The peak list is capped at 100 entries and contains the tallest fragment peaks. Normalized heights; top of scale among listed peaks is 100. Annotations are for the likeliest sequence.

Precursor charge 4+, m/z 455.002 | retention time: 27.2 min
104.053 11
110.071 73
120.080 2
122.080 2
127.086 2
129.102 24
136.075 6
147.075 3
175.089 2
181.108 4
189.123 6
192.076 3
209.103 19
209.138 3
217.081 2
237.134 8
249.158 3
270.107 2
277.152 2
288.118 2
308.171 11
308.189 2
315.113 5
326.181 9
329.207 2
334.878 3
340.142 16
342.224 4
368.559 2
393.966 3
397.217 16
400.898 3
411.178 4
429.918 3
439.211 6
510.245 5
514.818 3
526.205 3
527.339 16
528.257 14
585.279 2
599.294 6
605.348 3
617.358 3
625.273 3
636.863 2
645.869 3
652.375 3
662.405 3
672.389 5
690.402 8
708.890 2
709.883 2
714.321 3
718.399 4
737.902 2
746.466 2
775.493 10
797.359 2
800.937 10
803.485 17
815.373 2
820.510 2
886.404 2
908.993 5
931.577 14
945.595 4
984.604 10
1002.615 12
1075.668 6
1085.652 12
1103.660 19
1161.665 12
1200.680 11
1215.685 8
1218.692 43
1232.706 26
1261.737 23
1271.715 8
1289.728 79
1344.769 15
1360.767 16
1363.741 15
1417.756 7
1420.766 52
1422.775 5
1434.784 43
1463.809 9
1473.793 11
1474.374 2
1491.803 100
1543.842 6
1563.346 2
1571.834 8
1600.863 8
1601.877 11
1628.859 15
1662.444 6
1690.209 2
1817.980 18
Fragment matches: 1491.803: b14, 1289.728: b12, 110.071: immonium H, 1420.766: b13, 1218.692: b11, 1261.737: a12, 209.103: internal AH, 1103.660: b10, 803.485: b7, 340.142: internal MAH, 527.339: b5, 397.217: y4, 1628.859: b15, 528.257: y5, 931.577: b8, 1085.652: b10-H2O, 1002.615: b9, 1473.793: b14-H2O, 308.171: y3-H2O, 1200.680: b11-H2O, 104.053: immonium M, 1601.877: a15 13C, 775.493: a7, 984.604: b9-H2O, 1463.809: a14, 326.181: y3, 1271.715: b12-H2O, 1600.863: a15, 690.402: b6, 237.134: internal HV, 136.075: immonium Y, 189.123: y2, 1075.668: a10, 439.211: internal MAHV, 599.294: y6, 908.993: parent^2, 672.389: b6-H2O, 181.108: internal AH-CO, 342.224: b3, 411.178: internal AMAH, 334.878: b9^3, 209.138: internal HV-CO, 714.321: y7, 249.158: internal YI-CO, 662.405: a6, 368.559: b10^3, 815.373: y8, 217.081: internal TD, 270.107: internal ATD-H2O, 797.359: y8-H2O, 886.404: y9, 288.118: internal ATD, 277.152: internal YI
Shortlist:
1. GKRGKYIKATDAMAHVA (confidence 99%)
Mods: none | Formula: C79H133N25O22S | Monoisotopic mass: 1815.9778 Da | Intensity explained: 71% | Bonds covered: 12 of 16 | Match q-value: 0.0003 | Stretches of unproven order: G1-R3, G4-K5, V16-A17

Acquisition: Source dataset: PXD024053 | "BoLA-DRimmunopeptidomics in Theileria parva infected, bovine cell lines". Sample species: Bos taurus. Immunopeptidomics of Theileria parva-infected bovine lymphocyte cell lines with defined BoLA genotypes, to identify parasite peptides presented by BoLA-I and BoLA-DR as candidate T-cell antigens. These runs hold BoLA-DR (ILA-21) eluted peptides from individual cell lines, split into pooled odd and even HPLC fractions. Keep in mind that nobody digested this sample with a protease before measuring it.